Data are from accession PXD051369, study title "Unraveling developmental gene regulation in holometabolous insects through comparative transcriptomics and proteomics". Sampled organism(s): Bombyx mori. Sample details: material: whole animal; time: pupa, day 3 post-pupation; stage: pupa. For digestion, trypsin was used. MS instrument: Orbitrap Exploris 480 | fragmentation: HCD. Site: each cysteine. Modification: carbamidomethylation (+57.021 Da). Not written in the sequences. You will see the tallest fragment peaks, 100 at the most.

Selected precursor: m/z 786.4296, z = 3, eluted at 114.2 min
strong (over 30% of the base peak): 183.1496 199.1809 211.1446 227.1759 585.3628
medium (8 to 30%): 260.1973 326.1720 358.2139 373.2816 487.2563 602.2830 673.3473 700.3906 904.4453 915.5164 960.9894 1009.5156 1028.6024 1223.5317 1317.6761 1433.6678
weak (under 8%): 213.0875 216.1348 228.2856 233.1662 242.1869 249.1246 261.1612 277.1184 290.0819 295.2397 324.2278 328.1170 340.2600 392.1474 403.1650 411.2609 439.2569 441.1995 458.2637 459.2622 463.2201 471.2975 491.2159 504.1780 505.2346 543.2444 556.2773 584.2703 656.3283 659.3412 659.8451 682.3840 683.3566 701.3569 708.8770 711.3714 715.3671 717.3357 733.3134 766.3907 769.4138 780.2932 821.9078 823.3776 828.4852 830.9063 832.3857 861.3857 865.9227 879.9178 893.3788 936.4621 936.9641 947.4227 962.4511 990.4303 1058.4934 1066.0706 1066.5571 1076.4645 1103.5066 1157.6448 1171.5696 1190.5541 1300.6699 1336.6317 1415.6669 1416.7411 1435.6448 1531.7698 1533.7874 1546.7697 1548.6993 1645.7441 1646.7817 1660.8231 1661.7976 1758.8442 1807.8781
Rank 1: LLLPLFEDVCEISKDPDILK
How sure: 99%
Monoisotopic mass: 2356.2600 Da | Matched intensity: 80% | Protein: Arylphorin subunit alpha (A0A8R2C8Y4) | Species: Bombyx mori | Precursor neutral mass: 2356.267 Da | Stretches of unproven order: P16-D17, L19-K20
Labelled peaks: 183.1496 internal LP-CO; 199.1809 a2; 211.1446 internal LP; 213.0875 internal DP; 216.1348 internal SK; 227.1759 b2; 233.1662 internal LF-CO; 242.1869 y2-H2O; 249.1246 internal FE-CO; 260.1973 y2; 261.1612 internal LF; 277.1184 internal FE; 290.0819 internal CE; 324.2278 internal LLP; 326.1720 internal PDI; 328.1170 internal DPD; 340.2600 b3; 358.2139 internal PLF; 373.2816 y3; 392.1474 internal FED; 403.1650 internal CEI; 439.2569 internal PDIL; 441.1995 internal DPDI; 458.2637 y8^2+; 471.2975 internal LPLF; 487.2563 internal PLFE; 491.2159 internal FEDV; 504.1780 internal EDVC; 505.2346 internal LFED; 585.3628 y5; 602.2830 internal PLFED; 659.3412 y11^2+; 673.3473 y17^3+; 682.3840 y6-H2O; 683.3566 y6-NH3; 700.3906 y6; 701.3569 internal PLFEDV; 708.8770 y12^2+; 766.3907 y13^2+; 821.9078 y14-H2O^2+; 828.4852 y7; 830.9063 y14^2+; 904.4453 y15^2+; 915.5164 y8; 960.9894 y16^2+; 1009.5156 y17^2+; 1028.6024 y9; 1157.6448 y10; 1317.6761 y11; 1416.7411 y12; 1531.7698 y13; 1660.8231 y14; 1807.8781 y15